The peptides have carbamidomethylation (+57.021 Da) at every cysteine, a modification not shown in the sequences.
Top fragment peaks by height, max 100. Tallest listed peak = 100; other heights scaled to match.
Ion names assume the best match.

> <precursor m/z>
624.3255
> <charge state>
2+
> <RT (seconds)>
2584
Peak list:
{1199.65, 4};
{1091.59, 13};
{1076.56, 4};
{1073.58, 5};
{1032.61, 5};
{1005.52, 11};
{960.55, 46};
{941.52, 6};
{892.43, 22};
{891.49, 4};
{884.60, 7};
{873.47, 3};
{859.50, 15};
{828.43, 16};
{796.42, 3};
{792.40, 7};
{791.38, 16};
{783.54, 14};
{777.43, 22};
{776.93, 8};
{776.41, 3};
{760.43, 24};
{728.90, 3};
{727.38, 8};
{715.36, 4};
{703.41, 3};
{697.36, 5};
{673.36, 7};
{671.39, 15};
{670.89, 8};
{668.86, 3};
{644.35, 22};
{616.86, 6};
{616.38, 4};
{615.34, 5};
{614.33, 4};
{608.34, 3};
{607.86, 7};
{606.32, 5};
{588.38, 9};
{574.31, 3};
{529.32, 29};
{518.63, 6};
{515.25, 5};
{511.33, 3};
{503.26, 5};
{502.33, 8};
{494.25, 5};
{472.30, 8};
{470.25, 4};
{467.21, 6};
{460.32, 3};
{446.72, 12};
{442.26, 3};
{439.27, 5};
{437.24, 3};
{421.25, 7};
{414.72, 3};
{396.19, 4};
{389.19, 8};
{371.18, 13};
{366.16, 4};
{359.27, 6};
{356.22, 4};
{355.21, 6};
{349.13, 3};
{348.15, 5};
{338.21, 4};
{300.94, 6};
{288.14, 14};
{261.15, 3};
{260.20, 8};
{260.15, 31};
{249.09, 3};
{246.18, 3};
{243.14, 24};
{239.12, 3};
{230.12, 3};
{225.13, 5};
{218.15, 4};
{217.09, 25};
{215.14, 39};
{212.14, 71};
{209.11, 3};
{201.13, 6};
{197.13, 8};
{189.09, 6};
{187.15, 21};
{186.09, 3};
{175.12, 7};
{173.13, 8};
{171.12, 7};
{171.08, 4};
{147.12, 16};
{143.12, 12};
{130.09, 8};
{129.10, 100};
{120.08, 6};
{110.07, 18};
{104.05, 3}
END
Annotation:
175.12: y1
472.30: y4
529.32: y5
644.35: y6
791.38: y7
396.19: y7 2+
892.43: y8
446.72: y8 2+
1005.52: y9
503.26: y9 2+
243.14: b2
356.22: b3
727.38: y7-CH4SO
828.43: y8-CH4SO
414.72: y8-CH4SO 2+
941.52: y9-CH4SO
494.25: y9-H2O 2+
225.13: b2-H2O
338.21: b3-H2O
439.27: b4-H2O
215.14: a2
104.05: imm. M
Call: ELLTM[Oxidation]DGPSLR
Estimated confidence: confident
Chemical formula: C52H90N14O19S; Monoisotopic mass: 1246.6227 Da; Precursor mass error: +11.0 ppm; Intensity explained: 25%; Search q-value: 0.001; Source protein: Acetyl-coenzyme A carboxylase carboxyl transferase subunit alpha (accA, A0A1D2LE85); Protein positions: 292-302; Organism: Brochothrix thermosphacta; Neutral mass: 1246.636 Da

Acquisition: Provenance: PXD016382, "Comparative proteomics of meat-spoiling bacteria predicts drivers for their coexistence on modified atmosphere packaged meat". Experimental condition: material: bacterial cells; medium: meat simulation medium; time: exponential growth phase. Protease for the digest: trypsin. Precursors were fragmented using HCD; instrument: Q Exactive HF-X.